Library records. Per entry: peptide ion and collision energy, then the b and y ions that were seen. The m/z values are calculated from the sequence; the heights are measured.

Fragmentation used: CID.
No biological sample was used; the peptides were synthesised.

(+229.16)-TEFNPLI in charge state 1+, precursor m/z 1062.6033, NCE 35
331.218 : 30 b(1)+, 456.282 : 30 y(4)+, 460.260 : 160 b(2)+, 607.329 : 210 b(3)+, 721.372 : 999 b(4)+, 732.393 : 70 y(6)+, 818.425 : 220 b(5)+, 931.509 : 869 b(6)+

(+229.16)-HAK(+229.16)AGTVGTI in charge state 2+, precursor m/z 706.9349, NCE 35
233.150 : 10 y(2)+, 367.229 : 200 b(1)+, 438.266 : 100 b(2)+, 462.295 : 170 b(5)++, 490.287 : 20 y(5)+, 512.819 : 759 b(6)++, 547.309 : 30 y(6)+, 562.353 : 999 b(7)++, 590.864 : 859 b(8)++, 618.346 : 140 y(7)+,
641.388 : 829 b(9)++, 795.524 : 90 b(3)+, 866.561 : 70 b(4)+, 923.583 : 40 b(5)+, 975.604 : 210 y(8)+, 1024.630 : 20 b(6)+, 1046.641 : 300 y(9)+, 1123.699 : 20 b(7)+, 1180.720 : 20 b(8)+

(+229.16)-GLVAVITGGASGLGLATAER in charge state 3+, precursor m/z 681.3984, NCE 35
304.162 : 114 y(2)+, 359.198 : 13 y(7)++, 375.199 : 303 y(3)+, 400.276 : 38 b(2)+, 415.740 : 63 y(8)++, 444.251 : 25 y(9)++, 476.246 : 999 y(4)+, 487.767 : 63 y(10)++, 499.344 : 240 b(3)+, 523.285 : 63 y(11)++,
547.283 : 569 y(5)+, 551.796 : 101 y(12)++, 570.381 : 164 b(4)+, 580.307 : 63 y(13)++, 660.367 : 518 y(6)+, 669.450 : 506 b(5)+, 687.373 : 13 y(15)++, 717.389 : 911 y(7)+, 772.426 : 190 y(17)++, 782.534 : 455 b(6)+,
821.960 : 114 y(18)++, 830.473 : 164 y(8)+, 883.581 : 202 b(7)+, 887.495 : 265 y(9)+, 940.603 : 25 b(8)+, 974.527 : 114 y(10)+, 997.624 : 76 b(9)+, 1045.564 : 25 y(11)+, 1068.661 : 51 b(10)+, 1102.585 : 38 y(12)+,
1159.607 : 51 y(13)+

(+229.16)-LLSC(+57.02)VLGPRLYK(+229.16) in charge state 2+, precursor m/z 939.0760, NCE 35
343.254 : 447 b(1)+, 376.276 : 500 y(1)+, 456.338 : 342 b(2)+, 539.339 : 184 y(2)+, 543.370 : 289 b(3)+, 587.879 : 158 y(8)++, 613.368 : 184 b(9)++, 652.423 : 237 y(3)+, 667.894 : 26 y(9)++, 669.910 : 131 b(10)++,
703.401 : 605 b(4)+, 711.410 : 315 y(10)++, 751.442 : 289 b(11)++, 767.952 : 315 y(11)++, 802.469 : 736 b(5)+, 808.524 : 184 y(4)+, 905.577 : 579 y(5)+, 915.553 : 999 b(6)+, 962.598 : 973 y(6)+, 972.575 : 315 b(7)+,
1069.628 : 53 b(8)+, 1075.682 : 579 y(7)+, 1174.751 : 289 y(8)+, 1225.729 : 131 b(9)+, 1334.782 : 210 y(9)+, 1338.813 : 26 b(10)+, 1421.814 : 710 y(10)+, 1501.876 : 394 b(11)+, 1534.898 : 631 y(11)+

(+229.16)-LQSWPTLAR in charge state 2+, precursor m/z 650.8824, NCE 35
230.648 : 470 y(4)++, 246.156 : 40 y(2)+, 343.254 : 490 b(1)+, 359.240 : 80 y(3)+, 460.288 : 40 y(4)+, 471.313 : 450 b(2)+, 479.759 : 10 y(8)++, 557.341 : 509 y(5)+, 558.345 : 569 b(3)+, 743.420 : 270 y(6)+,
744.424 : 999 b(4)+, 830.452 : 500 y(7)+, 841.477 : 20 b(5)+, 942.525 : 360 b(6)+, 958.510 : 709 y(8)+, 1055.609 : 200 b(7)+, 1126.646 : 350 b(8)+

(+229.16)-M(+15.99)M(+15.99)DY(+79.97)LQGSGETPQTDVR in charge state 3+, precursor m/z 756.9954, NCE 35
274.187 : 90 y(2)+, 358.190 : 90 y(6)++, 377.206 : 40 b(1)+, 389.214 : 50 y(3)+, 408.714 : 80 y(7)++, 473.235 : 410 y(8)++, 490.262 : 100 y(4)+, 501.746 : 30 y(9)++, 524.241 : 40 b(2)+, 545.262 : 120 y(10)++,
573.773 : 70 y(11)++, 618.321 : 100 y(5)+, 637.802 : 100 y(12)++, 639.268 : 130 b(3)+, 694.344 : 250 y(13)++, 715.373 : 999 y(6)+, 815.859 : 30 y(14)++, 816.421 : 360 y(7)+, 873.373 : 20 y(15)++, 882.298 : 180 b(4)+,
945.464 : 90 y(8)+, 946.890 : 100 y(16)++, 995.382 : 120 b(5)+, 1002.485 : 210 y(9)+, 1089.517 : 50 y(10)+, 1123.440 : 230 b(6)+, 1146.539 : 90 y(11)+, 1180.462 : 60 b(7)+, 1267.494 : 60 b(8)+, 1274.597 : 10 y(12)+,
1324.515 : 20 b(9)+, 1453.558 : 30 b(10)+, 1554.605 : 30 b(11)+

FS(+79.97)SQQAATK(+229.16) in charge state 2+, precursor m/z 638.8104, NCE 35
315.074 : 20 b(2)+, 374.232 : 30 y(5)++, 376.276 : 629 y(1)+, 402.106 : 20 b(3)+, 438.261 : 40 y(6)++, 477.323 : 999 y(2)+, 481.777 : 80 y(7)++, 530.165 : 160 b(4)+, 548.361 : 929 y(3)+, 565.276 : 30 y(8)++,
619.398 : 669 y(4)+, 658.223 : 100 b(5)+, 729.260 : 110 b(6)+, 747.456 : 300 y(5)+, 800.297 : 90 b(7)+, 875.515 : 80 y(6)+, 901.345 : 60 b(8)+, 962.547 : 60 y(7)+

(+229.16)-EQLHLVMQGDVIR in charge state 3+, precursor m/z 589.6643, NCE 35
175.119 : 20 y(1)+, 288.203 : 20 y(2)+, 359.213 : 20 b(1)+, 369.211 : 999 b(4)++, 387.271 : 130 y(3)+, 409.713 : 30 y(7)++, 425.753 : 899 b(5)++, 475.287 : 679 b(6)++, 487.271 : 80 b(2)+, 502.298 : 30 y(4)+,
515.789 : 30 y(9)++, 540.807 : 210 b(7)++, 559.320 : 270 y(5)+, 600.355 : 320 b(3)+, 604.837 : 120 b(8)++, 633.347 : 50 b(9)++, 687.378 : 290 y(6)+, 690.861 : 240 b(10)++, 704.890 : 10 y(12)++, 737.414 : 190 b(4)+,
740.395 : 80 b(11)++, 796.937 : 60 b(12)++, 818.419 : 639 y(7)+, 850.498 : 30 b(5)+, 917.487 : 490 y(8)+, 949.567 : 30 b(6)+, 1030.571 : 160 y(9)+

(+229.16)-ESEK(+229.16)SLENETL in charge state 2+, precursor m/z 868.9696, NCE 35
359.213 : 60 b(1)+, 446.245 : 20 b(2)+, 510.292 : 80 b(5)++, 566.834 : 130 b(6)++, 575.287 : 90 b(3)+, 631.356 : 240 b(7)++, 688.377 : 360 b(8)++, 689.867 : 100 y(10)++, 752.898 : 999 b(9)++, 803.422 : 659 b(10)++,
805.394 : 70 y(7)+, 932.545 : 40 b(4)+, 1019.577 : 20 b(5)+, 1132.661 : 40 b(6)+, 1162.652 : 70 y(8)+, 1261.704 : 40 b(7)+, 1291.694 : 10 y(9)+, 1378.726 : 70 y(10)+

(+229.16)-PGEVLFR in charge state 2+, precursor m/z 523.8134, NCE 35
175.119 : 290 y(1)+, 322.187 : 40 y(2)+, 360.706 : 20 y(6)++, 384.244 : 60 b(2)+, 435.271 : 70 y(3)+, 513.287 : 619 b(3)+, 534.340 : 480 y(4)+, 612.355 : 470 b(4)+, 663.382 : 60 y(5)+, 720.404 : 150 y(6)+,
725.440 : 999 b(5)+, 872.508 : 639 b(6)+